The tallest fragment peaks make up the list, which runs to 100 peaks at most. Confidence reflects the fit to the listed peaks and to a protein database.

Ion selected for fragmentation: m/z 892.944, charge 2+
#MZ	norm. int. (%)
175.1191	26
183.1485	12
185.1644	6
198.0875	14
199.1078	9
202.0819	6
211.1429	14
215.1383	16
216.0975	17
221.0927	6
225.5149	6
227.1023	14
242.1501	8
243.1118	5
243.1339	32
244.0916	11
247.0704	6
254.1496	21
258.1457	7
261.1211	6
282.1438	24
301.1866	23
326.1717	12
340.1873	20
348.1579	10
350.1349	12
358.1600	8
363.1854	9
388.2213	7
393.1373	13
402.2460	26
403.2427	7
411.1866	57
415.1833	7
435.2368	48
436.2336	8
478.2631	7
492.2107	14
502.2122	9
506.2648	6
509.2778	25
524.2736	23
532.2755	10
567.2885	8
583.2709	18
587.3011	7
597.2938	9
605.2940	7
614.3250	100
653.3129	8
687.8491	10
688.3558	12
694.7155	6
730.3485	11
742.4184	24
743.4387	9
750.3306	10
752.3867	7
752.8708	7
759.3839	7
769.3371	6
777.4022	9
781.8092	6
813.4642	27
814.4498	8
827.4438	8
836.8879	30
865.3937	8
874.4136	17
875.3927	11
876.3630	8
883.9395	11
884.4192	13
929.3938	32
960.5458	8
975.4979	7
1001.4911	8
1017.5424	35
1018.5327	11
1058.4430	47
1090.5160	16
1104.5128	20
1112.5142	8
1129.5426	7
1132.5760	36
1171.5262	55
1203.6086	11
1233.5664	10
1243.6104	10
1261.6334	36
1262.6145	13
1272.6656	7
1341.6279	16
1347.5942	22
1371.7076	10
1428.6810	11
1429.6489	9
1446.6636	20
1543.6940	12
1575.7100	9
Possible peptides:
1. (pyro)-QGIELEDGFAKPDNIR [secure, 99%]
Monoisotopic mass: 1783.8741 Da
Share of listed intensity explained: 37%
From protein: Uncharacterized RNA pseudouridine synthase aq_1464 (aq_1464, O67444)
Location: 154-169
Protein's organism: Aquifex aeolicus
Annotation: 614.3250 y5 | 411.1866 b4 | 1132.5760 y10 | 1261.6334 y11 | 1017.5424 y9 | 813.4642 y7 | 175.1191 y1 | 402.2460 y3 | 509.2778 y9++ | 282.1438 b3 | 742.4184 y6 | 524.2736 b5 | 254.1496 a3 | 884.4192 parent-NH3++ | 688.3558 y12++ isotope | 883.9395 parent-H2O++ | 1243.6104 y11-H2O | 687.8491 y12++ | 750.3306 b7-H2O | 597.2938 y5-NH3 | 653.3129 b6 | 358.1600 int(LED) | 752.3867 y13++ | 415.1833 int(LEDG) | 506.2648 b5-H2O

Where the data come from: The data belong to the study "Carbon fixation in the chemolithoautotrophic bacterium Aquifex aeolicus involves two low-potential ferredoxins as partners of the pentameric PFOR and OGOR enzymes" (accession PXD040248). In terms of species, the sample is from Aquifex aeolicus. Sample conditions: strain: VF5; material: cells; medium: SME mineral medium with thiosulfate under H2/CO2; time: late exponential phase; extract: total protein extract (5% SDS), S-Trap digestion. Digestion enzyme: trypsin. MS instrument: Q Exactive | fragmentation: HCD.